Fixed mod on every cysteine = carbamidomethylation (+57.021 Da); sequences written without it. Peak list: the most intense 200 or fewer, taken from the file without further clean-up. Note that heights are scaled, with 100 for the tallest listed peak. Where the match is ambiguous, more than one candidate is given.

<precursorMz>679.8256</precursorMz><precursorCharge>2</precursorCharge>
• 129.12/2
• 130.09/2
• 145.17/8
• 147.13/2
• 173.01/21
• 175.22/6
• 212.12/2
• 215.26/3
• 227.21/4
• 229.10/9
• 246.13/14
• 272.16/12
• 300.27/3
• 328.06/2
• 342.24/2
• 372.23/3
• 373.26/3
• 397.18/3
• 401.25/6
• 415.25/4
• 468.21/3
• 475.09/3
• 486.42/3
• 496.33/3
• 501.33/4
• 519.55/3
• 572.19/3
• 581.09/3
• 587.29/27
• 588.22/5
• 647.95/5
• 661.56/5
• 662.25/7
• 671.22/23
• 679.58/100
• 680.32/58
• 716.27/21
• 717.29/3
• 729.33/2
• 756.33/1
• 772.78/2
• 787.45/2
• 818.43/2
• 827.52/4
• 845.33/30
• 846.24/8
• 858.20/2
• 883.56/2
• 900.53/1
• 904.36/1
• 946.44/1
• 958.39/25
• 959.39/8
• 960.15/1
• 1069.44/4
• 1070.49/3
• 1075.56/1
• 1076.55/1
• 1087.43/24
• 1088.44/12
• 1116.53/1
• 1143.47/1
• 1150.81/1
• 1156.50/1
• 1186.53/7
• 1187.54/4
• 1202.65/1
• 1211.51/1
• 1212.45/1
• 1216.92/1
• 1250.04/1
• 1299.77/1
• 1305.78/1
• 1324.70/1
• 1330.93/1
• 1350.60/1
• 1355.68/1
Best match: TAVELEEPEDAR (confident, 99%)
Mods: none; Molecular formula: C56H91N15O24; Mass error: +0.4 ppm; Matched intensity: 52%; Bonds covered: 8 of 11; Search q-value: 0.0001; Species: Danio rerio; Residues whose order the peaks leave open: T1-A2, P8-D10
What each peak is:
| m/z | ion |
|---|---|
| 845.33 | y_7 |
| 587.29 | y_5 |
| 958.39 | y_8 |
| 1087.43 | y_9 |
| 671.22 | precursor-H2O²⁺ |
| 716.27 | y_6 |
| 173.01 | b_2 |
| 246.13 | y_2 |
| 272.16 | b_3 |
| 1088.44 | y_9 iso1 |
| 229.10 | y_2-NH3 |
| 145.17 | a_2 |
| 959.39 | y_8 iso1 |
| 846.24 | y_7 iso1 |
| 1186.53 | y_10 |
| 175.22 | y_1 |
| 401.25 | b_4 |
| 588.22 | y_5 iso1 |
| 1187.54 | y_10 iso1 |
| 1069.44 | y_9-H2O |
| 496.33 | b_5-H2O |
| 373.26 | a_4 |
| 717.29 | y_6 iso1 |
| 1156.50 | a_11 |

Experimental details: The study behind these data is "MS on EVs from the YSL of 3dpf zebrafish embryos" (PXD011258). Sample from Danio rerio. The study characterises extracellular vesicles (exosomes) in zebrafish using CD63-pHluorin as a marker. EVs from cultured zebrafish fibroblasts were profiled first. Then EVs from dissociated 3 dpf embryos expressing CD63-pHluorin in the yolk syncytial layer were enriched by GFP-trap and compared with a background pull-down from non-expressing control embryos. Peptides were produced with trypsin as the protease. Instrument used: LTQ Orbitrap. Fragmentation used: HCD. Fragment masses are of low resolution, good to about 0.5 m/z.